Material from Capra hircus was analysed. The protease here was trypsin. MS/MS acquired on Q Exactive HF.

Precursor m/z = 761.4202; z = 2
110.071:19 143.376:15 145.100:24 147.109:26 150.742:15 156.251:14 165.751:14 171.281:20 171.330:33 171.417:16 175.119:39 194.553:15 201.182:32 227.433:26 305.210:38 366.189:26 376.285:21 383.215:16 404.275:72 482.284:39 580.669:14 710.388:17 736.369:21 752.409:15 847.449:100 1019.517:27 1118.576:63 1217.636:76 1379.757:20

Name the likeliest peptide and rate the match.
1. [iTRAQ8plex]-VVGDHVEVHAR [firm]

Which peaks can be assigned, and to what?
{"847.45": "y7", "404.28": "b1", "1118.58": "y10", "482.28": "y4", "175.12": "y1", "305.21": "tag ion", "1019.52": "y9", "366.19": "y3-NH3", "376.29": "a1", "110.07": "imm(H)", "710.39": "y6", "383.22": "y3", "752.41": "precursor-H2O²⁺"}